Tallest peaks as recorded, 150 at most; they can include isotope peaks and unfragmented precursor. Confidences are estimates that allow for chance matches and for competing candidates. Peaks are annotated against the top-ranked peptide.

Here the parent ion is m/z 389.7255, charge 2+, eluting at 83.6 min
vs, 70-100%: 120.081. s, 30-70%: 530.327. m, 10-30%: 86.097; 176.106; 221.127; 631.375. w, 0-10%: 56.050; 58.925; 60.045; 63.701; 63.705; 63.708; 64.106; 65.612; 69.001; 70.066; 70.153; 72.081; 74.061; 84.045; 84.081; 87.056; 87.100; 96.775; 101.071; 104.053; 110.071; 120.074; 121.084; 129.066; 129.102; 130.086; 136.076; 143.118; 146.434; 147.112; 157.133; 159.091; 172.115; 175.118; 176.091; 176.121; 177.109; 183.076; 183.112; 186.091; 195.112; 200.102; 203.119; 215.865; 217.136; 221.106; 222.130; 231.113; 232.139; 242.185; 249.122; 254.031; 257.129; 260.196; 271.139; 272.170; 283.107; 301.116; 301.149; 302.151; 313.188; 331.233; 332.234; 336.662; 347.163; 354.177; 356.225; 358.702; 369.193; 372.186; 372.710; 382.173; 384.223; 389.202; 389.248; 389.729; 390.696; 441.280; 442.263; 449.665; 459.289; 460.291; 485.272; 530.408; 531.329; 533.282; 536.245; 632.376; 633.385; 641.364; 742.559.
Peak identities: Imm-T 74.061 | Imm-Q-NH3 84.045 | Imm-K-NH3 84.081 | Imm-L/I 86.097 | Imm-L/I isotope 87.100 | Imm-Q 101.071 | Imm-F 120.081 | Imm-F isotope 121.084 | y1-H2O 129.102 | y1-NH3 130.086 | y1 147.112 | internal AQ 200.102 | a2 221.127 | a2 isotope 222.130 | b2-H2O 231.113 | y2-H2O 242.185 | b2 249.122 | y2 260.196 | internal AQA 271.139 | internal TAQ 301.149 | internal QAL 313.188 | y3 331.233 | y3 isotope 332.234 | internal TAQA 372.186 | internal AQAL 384.223 | y4-H2O 441.280 | y4-NH3 442.263 | y4 459.289 | y4 isotope 460.291 | y5 530.327 | y5 isotope 531.329 | y6 631.375 | y6 isotope 632.376 | y6 2nd isotope 633.385
First choice: FTAQALK, very high, 99%
Formula: C36H59N9O10
Calculated mass: 777.4385 Da
Error: -2.6 ppm
Bonds covered: 6 of 6
Neutral mass: 777.436 Da
Order taken from the database: none

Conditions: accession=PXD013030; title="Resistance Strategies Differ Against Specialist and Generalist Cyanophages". The sample: organism: Synechococcus; treatment: cyanophage infection. Digestion enzyme: trypsin. Recorded with HCD fragmentation (instrument: Q Exactive).